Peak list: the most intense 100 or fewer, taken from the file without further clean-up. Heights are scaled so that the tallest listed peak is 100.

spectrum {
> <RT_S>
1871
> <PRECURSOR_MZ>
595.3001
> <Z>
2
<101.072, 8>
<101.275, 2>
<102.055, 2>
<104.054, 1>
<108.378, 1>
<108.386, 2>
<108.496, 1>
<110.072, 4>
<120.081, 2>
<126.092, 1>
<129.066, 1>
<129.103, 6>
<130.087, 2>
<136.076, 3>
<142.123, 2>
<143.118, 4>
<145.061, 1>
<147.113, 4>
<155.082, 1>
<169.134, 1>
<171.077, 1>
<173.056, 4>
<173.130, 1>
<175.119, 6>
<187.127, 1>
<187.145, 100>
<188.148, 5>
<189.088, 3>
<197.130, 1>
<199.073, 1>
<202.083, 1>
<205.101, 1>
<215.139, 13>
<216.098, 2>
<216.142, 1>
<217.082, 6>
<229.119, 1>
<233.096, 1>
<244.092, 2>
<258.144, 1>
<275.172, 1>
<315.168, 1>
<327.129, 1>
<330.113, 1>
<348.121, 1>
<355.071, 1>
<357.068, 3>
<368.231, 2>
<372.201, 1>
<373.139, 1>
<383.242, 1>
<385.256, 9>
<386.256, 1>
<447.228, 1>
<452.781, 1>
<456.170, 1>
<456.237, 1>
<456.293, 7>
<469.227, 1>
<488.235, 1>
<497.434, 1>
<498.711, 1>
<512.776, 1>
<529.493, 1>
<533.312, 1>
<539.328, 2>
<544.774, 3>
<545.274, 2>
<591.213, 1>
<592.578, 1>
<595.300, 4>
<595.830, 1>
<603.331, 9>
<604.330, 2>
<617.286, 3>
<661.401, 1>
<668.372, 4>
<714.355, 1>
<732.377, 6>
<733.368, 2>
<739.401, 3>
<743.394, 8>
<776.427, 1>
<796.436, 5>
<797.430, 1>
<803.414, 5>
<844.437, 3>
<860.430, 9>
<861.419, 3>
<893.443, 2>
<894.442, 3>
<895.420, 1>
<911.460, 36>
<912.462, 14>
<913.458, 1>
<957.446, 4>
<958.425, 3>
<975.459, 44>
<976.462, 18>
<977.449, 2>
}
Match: TLN[+0.9840]GAEM[+15.9949]APIR
How sure: firm, 99%
Runners-up: none
Formula: C49H84N14O18S; Error: +4.0 ppm; Backbone bonds with an ion: 9 of 10; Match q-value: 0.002; Order not shown by the fragments: P9-I10
Ions assigned: internal GA-CO = 101.072; Imm-E = 102.055; Imm-M = 104.054; internal GA = 129.066; internal N[+0.9840]G-CO = 145.061; internal N[+0.9840]G = 173.056; y1 = 175.119; a2 = 187.145; a2+i = 188.148; b2-H2O = 197.130; b2 = 215.139; b2+i = 216.142; internal LN[+0.9840] = 229.119; internal N[+0.9840]GA = 244.092; internal AEM[+15.9949]-H2O = 330.113; internal AEM[+15.9949] = 348.121; y3-NH3 = 368.231; internal N[+0.9840]GAE = 373.139; y3 = 385.256; y3+i = 386.256; y9-CH4SO(2+) = 456.237; y4 = 456.293; y9(2+) = 488.235; y10-CH4SO(2+) = 512.776; y5-CH4SO = 539.328; y10(2+) = 544.774; y10(2+)+i = 545.274; prec(2+) = 595.300; y5 = 603.331; y5+i = 604.330; y6-CH4SO = 668.372; y6-H2O = 714.355; y6 = 732.377; y8-CH4SO = 796.436; y7 = 803.414; y8 = 860.430; y9-CH4SO = 911.460; y9-CH4SO+i = 912.462; y9-CH4SO+2i = 913.458; y9-H2O = 957.446; y9-NH3 = 958.425; y9 = 975.459; y9+i = 976.462

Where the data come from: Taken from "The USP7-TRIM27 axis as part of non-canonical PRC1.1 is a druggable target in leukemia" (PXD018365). The sample was obtained from Homo sapiens. Sample conditions: strain: K562; genotype: expressing GFP-RING1B; treatment: vehicle (DMSO); extract: GFP-Trap pull-down. Protein cleavage by trypsin. Mass spectrometer: Q Exactive. Fragmentation method: HCD.